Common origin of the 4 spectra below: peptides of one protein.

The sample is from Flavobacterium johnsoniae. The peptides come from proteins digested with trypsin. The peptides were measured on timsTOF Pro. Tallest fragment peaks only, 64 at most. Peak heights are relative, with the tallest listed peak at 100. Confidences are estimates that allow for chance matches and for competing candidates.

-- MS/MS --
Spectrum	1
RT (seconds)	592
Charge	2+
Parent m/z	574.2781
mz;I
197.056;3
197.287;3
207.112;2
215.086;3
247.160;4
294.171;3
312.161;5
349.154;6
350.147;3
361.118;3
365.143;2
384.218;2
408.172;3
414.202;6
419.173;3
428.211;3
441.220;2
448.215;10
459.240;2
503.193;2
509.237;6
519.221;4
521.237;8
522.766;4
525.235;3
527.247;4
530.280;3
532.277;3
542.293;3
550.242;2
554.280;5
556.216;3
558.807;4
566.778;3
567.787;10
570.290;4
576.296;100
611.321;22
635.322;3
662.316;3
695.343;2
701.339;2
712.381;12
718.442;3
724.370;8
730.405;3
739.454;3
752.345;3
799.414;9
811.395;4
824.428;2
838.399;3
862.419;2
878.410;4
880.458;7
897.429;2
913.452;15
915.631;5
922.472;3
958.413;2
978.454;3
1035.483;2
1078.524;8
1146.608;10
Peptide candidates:
1) AYNSTAVEHR: 0.99
Explained peaks: a2 207.112 | y2-H2O 294.171 | b3 349.154 | y3 441.220 | y8-H2O++ 448.215 | b5-H2O 519.221 | y5 611.321 | y6-NH3 695.343 | y6 712.381 | y7 799.414 | y8 913.452

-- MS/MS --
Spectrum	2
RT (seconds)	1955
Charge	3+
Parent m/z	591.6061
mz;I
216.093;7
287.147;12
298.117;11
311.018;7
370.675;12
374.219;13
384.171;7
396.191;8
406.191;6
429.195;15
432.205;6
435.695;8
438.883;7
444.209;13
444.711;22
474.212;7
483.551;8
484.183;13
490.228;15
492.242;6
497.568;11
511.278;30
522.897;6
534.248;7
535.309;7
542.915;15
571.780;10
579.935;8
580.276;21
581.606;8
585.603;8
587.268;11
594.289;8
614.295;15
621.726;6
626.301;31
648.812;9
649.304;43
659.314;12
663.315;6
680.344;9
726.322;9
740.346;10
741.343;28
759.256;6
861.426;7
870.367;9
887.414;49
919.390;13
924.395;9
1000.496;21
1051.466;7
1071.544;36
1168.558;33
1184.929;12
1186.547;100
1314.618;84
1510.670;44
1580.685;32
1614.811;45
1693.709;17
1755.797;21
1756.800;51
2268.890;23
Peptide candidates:
1) GTNWQDAIFNN[Deamidated]HAQR: 0.98
Explained peaks: y6++ 370.675 | y3 374.219 | y7-NH3++ 435.695 | y7++ 444.209 | internal IFNN[Deamidated] 490.228 | y8-NH3++ 492.242 | y4 511.278 | precursor-H2O+++ 585.603 | b5 587.268 | y5 626.301 | y11-H2O++ 648.812 | y11-NH3++ 649.304 | y6 740.346 | y7 887.414 | y8 1000.496 | y9 1071.544 | y10-H2O 1168.558 | y10 1186.547 | y11 1314.618 | b14-H2O 1580.685

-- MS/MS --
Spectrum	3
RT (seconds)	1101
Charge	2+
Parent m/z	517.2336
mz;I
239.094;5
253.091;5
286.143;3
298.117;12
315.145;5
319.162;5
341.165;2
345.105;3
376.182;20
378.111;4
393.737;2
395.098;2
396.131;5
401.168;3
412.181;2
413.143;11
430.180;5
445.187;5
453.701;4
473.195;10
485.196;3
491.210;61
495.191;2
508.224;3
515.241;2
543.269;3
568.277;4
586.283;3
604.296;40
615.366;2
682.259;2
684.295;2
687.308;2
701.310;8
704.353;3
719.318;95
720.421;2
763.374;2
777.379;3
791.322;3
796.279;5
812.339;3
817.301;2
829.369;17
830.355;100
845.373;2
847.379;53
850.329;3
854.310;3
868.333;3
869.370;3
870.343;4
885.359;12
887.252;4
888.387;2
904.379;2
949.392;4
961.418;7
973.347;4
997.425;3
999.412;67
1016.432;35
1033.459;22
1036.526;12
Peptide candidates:
1) WQDLN[Deamidated]GDGK: 0.99
Explained peaks: b2-NH3 298.117 | b2 315.145 | y3 319.162 | internal N[Deamidated]GDG 345.105 | y4 376.182 | internal DLN[Deamidated]G 401.168 | b3-NH3 413.143 | y5-H2O 473.195 | y5 491.210 | precursor-H2O++ 508.224 | y6-H2O 586.283 | y6 604.296 | y7-H2O 701.310 | y7 719.318 | y8-H2O 829.369 | y8-NH3 830.355 | y8 847.379 | precursor 1033.459

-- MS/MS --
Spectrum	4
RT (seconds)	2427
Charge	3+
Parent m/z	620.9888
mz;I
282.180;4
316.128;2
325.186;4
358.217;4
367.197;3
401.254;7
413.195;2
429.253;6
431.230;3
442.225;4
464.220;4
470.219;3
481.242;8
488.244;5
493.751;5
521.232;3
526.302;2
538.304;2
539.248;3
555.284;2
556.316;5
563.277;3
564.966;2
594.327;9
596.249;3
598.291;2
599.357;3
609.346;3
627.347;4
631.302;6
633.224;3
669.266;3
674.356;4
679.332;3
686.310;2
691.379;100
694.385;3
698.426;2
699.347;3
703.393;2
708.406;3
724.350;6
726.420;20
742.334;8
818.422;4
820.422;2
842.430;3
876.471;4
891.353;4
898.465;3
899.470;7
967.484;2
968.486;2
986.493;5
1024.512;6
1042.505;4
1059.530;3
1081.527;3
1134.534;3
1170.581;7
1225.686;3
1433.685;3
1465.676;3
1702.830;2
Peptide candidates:
1) APLFPTVN[Deamidated]GSGQPINYGK: 0.95
Explained peaks: b3 282.180 | internal PIN 325.186 | y3 367.197 | a4 401.254 | b4 429.253 | y4-NH3 464.220 | y4 481.242 | b5 526.302 | internal PLFPT 556.316 | y5 594.327 | a6 599.357 | b6-H2O 609.346 | b6 627.347 | y6-NH3 674.356 | y6 691.379 | a7 698.426 | b7-H2O 708.406 | b7 726.420 | y8 876.471 | b9 898.465 | b10-H2O 967.484 | b10-NH3 968.486 | b11-H2O 1024.512 | b11 1042.505 | b12 1170.581

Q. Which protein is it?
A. TonB-linked outer membrane protein, SusC/RagA family (SAMN05444388_101374, A0A1M5GE35).

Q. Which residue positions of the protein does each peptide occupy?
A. APLFPTVNGSGQPINYGK (274-291), GTNWQDAIFNNHAQR (292-306), AYNSTAVEHR (579-588), WQDLNGDGK (862-870).

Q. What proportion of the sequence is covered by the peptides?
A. Covered: 52 of 1049 residues = 5%.